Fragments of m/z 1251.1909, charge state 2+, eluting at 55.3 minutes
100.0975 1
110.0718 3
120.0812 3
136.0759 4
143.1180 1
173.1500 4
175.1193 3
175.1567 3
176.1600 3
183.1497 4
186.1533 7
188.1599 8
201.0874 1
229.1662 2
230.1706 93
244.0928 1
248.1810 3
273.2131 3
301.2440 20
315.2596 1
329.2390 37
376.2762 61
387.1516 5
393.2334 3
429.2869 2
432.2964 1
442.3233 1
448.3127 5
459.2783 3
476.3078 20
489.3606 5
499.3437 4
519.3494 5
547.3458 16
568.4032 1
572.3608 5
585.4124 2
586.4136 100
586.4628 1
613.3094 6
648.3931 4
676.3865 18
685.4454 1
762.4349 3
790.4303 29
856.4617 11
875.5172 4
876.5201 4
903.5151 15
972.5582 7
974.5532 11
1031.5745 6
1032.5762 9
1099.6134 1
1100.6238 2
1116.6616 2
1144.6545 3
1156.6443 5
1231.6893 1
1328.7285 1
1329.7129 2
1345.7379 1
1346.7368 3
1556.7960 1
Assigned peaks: y1 = 376.28, y2 = 489.36, y3 = 586.41, y7 = 972.56, y9 = 1156.64, b1 = 329.24, b2 = 476.31, b3 = 547.35, b4 = 676.39, b5 = 790.43, b6 = 903.52, b7 = 974.55, b8 = 1031.57, b9 = 1144.65, b10 = 1231.69, b11 = 1345.74, y3-H2O = 568.40, a1 = 301.24, a2 = 448.31, a3 = 519.35, a4 = 648.39, a5 = 762.43, a6 = 875.52, a9 = 1116.66, internal-AE = 201.09, internal-EN = 244.09, internal-PSSD = 387.15, Imm-F = 120.08, intact tag = 230.17, a6 iso1 = 876.52
ID: (+229.16)-VFAENLAGLSNPSPSSDPIK(+229.16)
Certainty: high, 99%
Formula: C106[13C]8H183N25[15N]2O35
Monoisotopic mass: 2500.3579 Da
Error: +3.7 ppm
Explained intensity: 81%
Cleavages seen: 15 of 19
Source protein: Titin (Ttn, A2ASS6)
Location: 19566-19585
Observed mass: 2500.367 Da
Order not fixed by the main ion series: P12-S13, P14-D17

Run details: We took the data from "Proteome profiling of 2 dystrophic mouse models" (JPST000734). Material from Mus musculus was analysed. Sample conditions: strain: C57BL/6 background; material: tibialis anterior muscle; health: mixed: healthy and Duchenne muscular dystrophy models; time: 16 weeks of age; multiplexed genotypes: wild type, mdx, mdx52 (3 mice each); fraction: IEF fraction 38. enzyme=trypsin. The fragmentation method was HCD, and the measurements were made on Q Exactive.